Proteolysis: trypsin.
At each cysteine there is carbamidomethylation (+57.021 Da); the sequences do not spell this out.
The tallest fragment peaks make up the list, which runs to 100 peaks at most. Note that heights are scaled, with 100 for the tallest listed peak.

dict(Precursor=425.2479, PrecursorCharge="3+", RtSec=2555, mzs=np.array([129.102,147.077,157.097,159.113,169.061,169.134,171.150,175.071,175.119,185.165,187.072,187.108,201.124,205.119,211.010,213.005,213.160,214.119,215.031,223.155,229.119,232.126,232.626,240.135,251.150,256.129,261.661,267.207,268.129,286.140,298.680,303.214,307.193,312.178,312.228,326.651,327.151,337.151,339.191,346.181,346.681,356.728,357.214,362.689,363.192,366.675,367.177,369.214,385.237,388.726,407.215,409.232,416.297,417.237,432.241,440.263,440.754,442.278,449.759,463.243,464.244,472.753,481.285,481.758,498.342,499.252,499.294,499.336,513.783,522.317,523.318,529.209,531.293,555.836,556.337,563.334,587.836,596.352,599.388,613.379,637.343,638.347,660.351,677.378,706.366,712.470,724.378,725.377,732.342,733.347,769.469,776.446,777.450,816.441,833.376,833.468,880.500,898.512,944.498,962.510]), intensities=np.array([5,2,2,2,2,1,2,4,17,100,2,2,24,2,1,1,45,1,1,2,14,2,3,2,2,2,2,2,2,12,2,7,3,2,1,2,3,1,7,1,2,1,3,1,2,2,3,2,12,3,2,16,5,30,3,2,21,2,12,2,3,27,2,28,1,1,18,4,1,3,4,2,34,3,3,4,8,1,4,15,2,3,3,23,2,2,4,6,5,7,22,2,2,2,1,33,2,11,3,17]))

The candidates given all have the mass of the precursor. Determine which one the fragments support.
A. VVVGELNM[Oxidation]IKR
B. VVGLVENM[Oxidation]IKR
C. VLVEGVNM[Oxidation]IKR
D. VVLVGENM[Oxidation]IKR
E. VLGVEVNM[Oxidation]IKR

Option C. Matched fragment ions of the b and y series: 7 for A, 7 for B, 16 for C, 10 for D and 11 for E.

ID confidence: 0.99
Explained peaks: {"185.17": "a2", "213.16": "b2", "531.29": "y9 2+", "833.47": "y7", "417.24": "y7 2+", "481.76": "y8 2+", "472.75": "y8-H2O 2+", "201.12": "int. VE-CO", "677.38": "y5", "769.47": "y7-CH4SO", "499.29": "y9-CH4SO 2+", "962.51": "y8", "175.12": "y1", "613.38": "y5-CH4SO", "229.12": "int. VE", "385.24": "y7-CH4SO 2+", "449.76": "y8-CH4SO 2+", "286.14": "int. VEG", "898.51": "y8-CH4SO", "587.84": "y10 2+", "303.21": "y2", "339.19": "y5 2+", "416.30": "y3", "129.10": "int. GV-CO", "563.33": "y4", "499.34": "y4-CH4SO", "307.19": "y5-CH4SO 2+", "556.34": "y10-CH4SO 2+ isotope", "388.73": "y6 2+", "660.35": "y5-NH3", "555.84": "y10-CH4SO 2+", "944.50": "y8-H2O", "187.07": "int. EG", "816.44": "y7-NH3", "169.06": "int. EG-H2O", "777.45": "y6 isotope", "776.45": "y6", "268.13": "int. VEG-H2O", "157.10": "int. GV", "214.12": "int. VN", "312.23": "b3", "356.73": "y6-CH4SO 2+"}